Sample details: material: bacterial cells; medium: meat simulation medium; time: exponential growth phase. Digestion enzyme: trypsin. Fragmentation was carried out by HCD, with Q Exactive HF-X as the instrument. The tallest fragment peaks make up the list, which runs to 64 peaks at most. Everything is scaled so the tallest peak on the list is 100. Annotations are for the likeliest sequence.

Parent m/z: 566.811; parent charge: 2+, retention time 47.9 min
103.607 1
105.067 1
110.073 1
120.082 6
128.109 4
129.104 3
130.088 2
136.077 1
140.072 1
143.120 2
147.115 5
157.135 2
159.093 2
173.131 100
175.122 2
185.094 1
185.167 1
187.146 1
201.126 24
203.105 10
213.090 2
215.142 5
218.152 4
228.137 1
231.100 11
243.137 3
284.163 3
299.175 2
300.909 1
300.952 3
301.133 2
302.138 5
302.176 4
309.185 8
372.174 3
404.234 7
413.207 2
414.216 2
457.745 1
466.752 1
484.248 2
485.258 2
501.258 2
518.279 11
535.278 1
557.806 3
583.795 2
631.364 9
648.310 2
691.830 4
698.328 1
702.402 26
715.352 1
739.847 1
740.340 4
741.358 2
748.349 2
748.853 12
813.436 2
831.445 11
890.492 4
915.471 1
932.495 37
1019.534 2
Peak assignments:
* 129.104 = y1-H2O
* 130.088 = y1-NH3
* 147.115 = y1
* 159.093 = Imm-W
* 173.131 = a2
* 187.146 = int(IT-CO)
* 201.126 = b2
* 203.105 = int(TE-CO)
* 213.090 = int(TE-H2O)
* 215.142 = int(IT)
* 218.152 = y2
* 228.137 = int(IN)
* 231.100 = int(TE)
* 284.163 = b3-H2O
* 299.175 = int(AIN)
* 301.133 = int(NW)
* 302.138 = int(TEA)
* 302.176 = b3
* 372.174 = int(NWA)
* 404.234 = y3
* 413.207 = b4-H2O
* 414.216 = int(INW)
* 457.745 = y8-H2O 2+
* 466.752 = y8 2+
* 484.248 = b5-H2O
* 485.258 = int(AINW)
* 518.279 = y4
* 557.806 = p-H2O 2+
* 631.364 = y5
* 702.402 = y6
* 813.436 = y7-H2O
* 831.445 = y7
* 915.471 = b8
* 932.495 = y8
Best match: SITEAINWAK [very high]
Formula: C51H81N13O16 | Calculated monoisotopic mass: 1131.5924 Da | Explained intensity: 79% | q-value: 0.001 | Protein's organism: Leuconostoc gelidum | Residues the ladder does not order: S1-I2